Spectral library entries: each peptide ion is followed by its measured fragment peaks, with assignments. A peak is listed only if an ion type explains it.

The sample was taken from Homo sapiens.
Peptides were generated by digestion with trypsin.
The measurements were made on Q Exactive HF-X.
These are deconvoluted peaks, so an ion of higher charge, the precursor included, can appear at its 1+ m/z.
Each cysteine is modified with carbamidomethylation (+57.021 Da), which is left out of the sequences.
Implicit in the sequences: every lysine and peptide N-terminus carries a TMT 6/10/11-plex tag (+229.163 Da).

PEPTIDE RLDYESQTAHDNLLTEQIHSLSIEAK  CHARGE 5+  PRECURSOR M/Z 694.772
[101.071,90] [imm Q]
[110.072,1000] [imm H]
[136.076,60] [imm Y]
[225.099,80] [int HS]
[230.171,218] [intact tag]
[253.094,76] [int HD]
[359.157,62] [int TEQ]
[376.277,198] [y1]
[447.314,263] [y2]
[576.357,255] [y3]
[614.384,410] [b3]
[689.441,99] [y4]
[889.558,104] [y6]
[906.490,72] [b5]
[976.591,153] [y7]
[1093.587,60] [a7]
[1113.649,110] [y8]
[1121.582,149] [b7]
[1194.635,61] [a8]
[1204.619,173] [b8-H2O]
[1222.630,247] [b8]
[1275.657,106] [b9-H2O]
[1293.667,312] [b9]
[1402.730,94] [a10]
[1430.726,120] [b10]
[1545.754,571] [b11]
[1631.802,182] [a12]
[1641.776,75] [b12-H2O]
[1659.796,856] [b12]
[1744.886,219] [a13]
[1772.881,399] [b13]
[1885.965,110] [b14]
[1969.003,216] [b15-H2O]
[2116.060,92] [b16]
[2244.116,110] [b17]
ID confidence: 99%

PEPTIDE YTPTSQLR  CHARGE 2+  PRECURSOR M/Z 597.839
[101.071,102] [imm Q]
[112.087,58] [imm R-NH3]
[136.076,55] [imm Y]
[158.093,129] [y1-NH3]
[175.119,443] [y1]
[230.171,1000] [intact tag]
[271.177,70] [y2-NH3]
[365.239,105] [a1]
[393.234,186] [b1]
[466.288,53] [a2]
[494.282,236] [b2]
[684.370,54] [y6-NH3]
[692.383,101] [b4]
[701.396,164] [y6]
[779.414,73] [b5]
[802.444,81] [y7]
[907.475,75] [b6]
[1194.670,775] [precursor]
ID confidence: 99%

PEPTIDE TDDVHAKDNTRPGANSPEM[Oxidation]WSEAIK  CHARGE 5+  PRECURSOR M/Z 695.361
[110.072,73] [imm H]
[159.092,664] [imm W]
[199.072,44] [int SE-H2O]
[217.083,75] [int SE]
[227.103,45] [int PE]
[230.171,251] [intact tag]
[288.120,42] [int SEA]
[374.139,42] [int PEM[Oxidation]]
[376.277,764] [y1]
[446.246,56] [b2]
[489.361,432] [y2]
[560.399,415] [y3]
[561.274,192] [b3]
[689.442,234] [y4]
[776.474,150] [y5]
[1340.725,126] [b8]
[1711.919,43] [b11]
[2051.073,154] [b15]
[2110.110,275] [a16]
[2120.094,215] [b16-H2O]
[2138.105,409] [b16]
[2336.208,302] [a18]
[2346.183,71] [b18-H2O]
[2364.202,1000] [b18]
[2447.239,286] [b19-CH4SO]
[2493.219,42] [b19-H2O]
[2511.237,344] [b19]
[2633.317,53] [b20-CH4SO]
ID confidence: 98%

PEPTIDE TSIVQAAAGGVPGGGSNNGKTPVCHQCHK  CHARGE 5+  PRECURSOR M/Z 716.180
[101.071,44] [imm Q]
[155.082,23] [int PG]
[200.103,23] [int QA]
[228.135,30] [int VQ]
[230.171,69] [intact tag]
[376.276,70] [y1]
[513.336,59] [y2]
[531.335,170] [b3]
[630.404,292] [b4]
[673.367,86] [y3]
[758.463,370] [b5]
[801.426,44] [y4]
[829.500,492] [b6]
[900.537,266] [b7]
[938.485,68] [y5]
[971.575,96] [b8]
[1028.596,71] [b9]
[1085.618,91] [b10]
[1098.515,54] [y6]
[1294.636,79] [y8]
[1395.688,33] [y9]
[1592.785,32] [b28-NH3^2+]
[1809.967,34] [y11]
[2125.085,24] [y14]
[2182.103,30] [y15]
[2239.128,69] [y16]
[2279.129,31] [y17-NH3]
[2296.149,169] [y17]
[2376.181,190] [y18-NH3]
[2393.203,1000] [y18]
ID confidence: 99%